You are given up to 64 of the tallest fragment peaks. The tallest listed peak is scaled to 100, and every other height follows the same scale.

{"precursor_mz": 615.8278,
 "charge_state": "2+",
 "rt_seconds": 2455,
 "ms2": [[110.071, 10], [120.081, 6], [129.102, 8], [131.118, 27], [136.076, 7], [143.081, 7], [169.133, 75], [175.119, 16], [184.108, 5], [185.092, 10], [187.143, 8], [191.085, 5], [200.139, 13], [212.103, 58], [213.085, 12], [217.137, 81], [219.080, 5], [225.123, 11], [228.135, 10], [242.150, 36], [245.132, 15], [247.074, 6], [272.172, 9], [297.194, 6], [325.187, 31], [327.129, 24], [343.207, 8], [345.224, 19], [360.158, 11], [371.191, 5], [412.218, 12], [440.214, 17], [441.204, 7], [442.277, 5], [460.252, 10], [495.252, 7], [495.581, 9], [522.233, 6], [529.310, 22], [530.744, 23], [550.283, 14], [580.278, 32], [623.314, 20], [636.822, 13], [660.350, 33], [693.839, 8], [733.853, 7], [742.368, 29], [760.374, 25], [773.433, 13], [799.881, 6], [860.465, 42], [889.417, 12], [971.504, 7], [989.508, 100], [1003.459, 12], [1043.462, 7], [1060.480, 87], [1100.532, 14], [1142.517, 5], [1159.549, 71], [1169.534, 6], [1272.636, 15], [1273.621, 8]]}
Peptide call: LQESLMSVAPR
Reliability: 99%
PTMs: none; Molecular formula: C52H91N15O17S; Monoisotopic mass: 1229.6438 Da; Mass error: -2.2 ppm; Explained intensity: 29%; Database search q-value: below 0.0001; Taxon: Mus musculus; Neutral mass: 1229.641 Da; Stretches of unproven order: L1-Q2
Fragment assignments:
175.119 y1
225.123 b2-NH3
242.150 b2
272.172 y2
343.207 y3
371.191 b3
440.214 b4-H2O
442.277 y4
495.252 y9(2+)
529.310 y5
550.283 y10-H2O(2+)
660.350 y6
773.433 y7
860.465 y8
971.504 y9-H2O
989.508 y9
1100.532 y10-NH3
Apparently also in the isolation window: IMDPNIVGNEHYDVAR [z=3] - b2 245.132, y3 345.224, b3 360.158, y4 460.252, y5 623.314, y6 760.374, y7 889.417, y8 1003.459, y9 1060.480, y10 1159.549, y11 1272.636

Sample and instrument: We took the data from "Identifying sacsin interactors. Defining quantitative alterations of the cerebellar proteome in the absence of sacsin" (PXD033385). Species listed for the study: Homo sapiens and Mus musculus. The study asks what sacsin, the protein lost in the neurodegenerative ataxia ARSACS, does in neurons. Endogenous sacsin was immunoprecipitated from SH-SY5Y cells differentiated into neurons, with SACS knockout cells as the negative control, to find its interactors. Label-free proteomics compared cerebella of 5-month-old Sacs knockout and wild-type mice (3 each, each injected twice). Sample details: strain: C57BL/6; material: cerebellum; genotype: wild type; extract: whole tissue lysate (8 M urea); method: Orbitrap Exploris 480. Enzyme used for proteolysis: trypsin. Peptides were fragmented with HCD.